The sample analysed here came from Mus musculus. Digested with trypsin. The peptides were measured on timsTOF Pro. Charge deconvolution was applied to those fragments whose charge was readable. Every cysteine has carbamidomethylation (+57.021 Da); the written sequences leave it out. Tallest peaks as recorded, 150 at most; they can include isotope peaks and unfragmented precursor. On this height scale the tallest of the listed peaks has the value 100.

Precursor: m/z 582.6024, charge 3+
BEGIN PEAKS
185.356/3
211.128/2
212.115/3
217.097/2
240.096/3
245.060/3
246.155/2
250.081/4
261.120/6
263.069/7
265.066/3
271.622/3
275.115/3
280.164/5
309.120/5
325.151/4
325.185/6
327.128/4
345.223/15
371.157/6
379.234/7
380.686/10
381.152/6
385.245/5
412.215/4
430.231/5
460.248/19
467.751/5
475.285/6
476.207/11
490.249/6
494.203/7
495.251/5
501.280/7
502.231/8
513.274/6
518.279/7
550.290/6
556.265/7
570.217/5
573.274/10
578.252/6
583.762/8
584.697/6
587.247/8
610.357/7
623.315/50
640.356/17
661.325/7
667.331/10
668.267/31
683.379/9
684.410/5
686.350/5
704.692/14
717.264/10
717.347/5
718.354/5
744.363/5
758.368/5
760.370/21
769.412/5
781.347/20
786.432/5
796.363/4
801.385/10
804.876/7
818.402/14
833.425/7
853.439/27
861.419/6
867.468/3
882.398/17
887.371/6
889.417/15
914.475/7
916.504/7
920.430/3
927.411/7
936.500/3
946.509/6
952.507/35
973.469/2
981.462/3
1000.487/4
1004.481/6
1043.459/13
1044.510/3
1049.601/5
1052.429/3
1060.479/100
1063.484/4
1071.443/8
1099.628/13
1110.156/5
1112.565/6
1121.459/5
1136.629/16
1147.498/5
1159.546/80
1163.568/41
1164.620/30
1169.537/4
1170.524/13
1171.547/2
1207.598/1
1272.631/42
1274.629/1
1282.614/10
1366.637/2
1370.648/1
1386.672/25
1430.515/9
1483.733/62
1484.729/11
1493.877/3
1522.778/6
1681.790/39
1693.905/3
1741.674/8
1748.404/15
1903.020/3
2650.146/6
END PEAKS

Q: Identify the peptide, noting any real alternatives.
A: M[+15.9949]DPNIVGNEHYDVAR, very strong, 99%

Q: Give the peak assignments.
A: 245.060 -> b(2)-H2O | 246.155 -> y(2) | 263.069 -> b(2) | 325.185 -> int. PNI | 327.128 -> int. DPN | 345.223 -> y(3) | 380.686 -> y(6)^2+ | 381.152 -> int. NEH | 460.248 -> y(4) | 502.231 -> y(8)^2+ | 570.217 -> b(5)-NH3 | 587.247 -> b(5) | 623.315 -> y(5) | 760.370 -> y(6) | 889.417 -> y(7) | 1043.459 -> y(9)-NH3 | 1060.479 -> y(9) | 1159.546 -> y(10) | 1272.631 -> y(11) | 1386.672 -> y(12) | 1483.733 -> y(13) | 1484.729 -> y(13) iso1

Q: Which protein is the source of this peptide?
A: ATP synthase F(1) complex catalytic subunit beta, mitochondrial (Atp5f1b, P56480), residues 408 to 422.

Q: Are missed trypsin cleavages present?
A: There are none.

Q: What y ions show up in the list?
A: y2, y3, y4, y5, y6, y7, y8, y9, y10, y11, y12 and y13.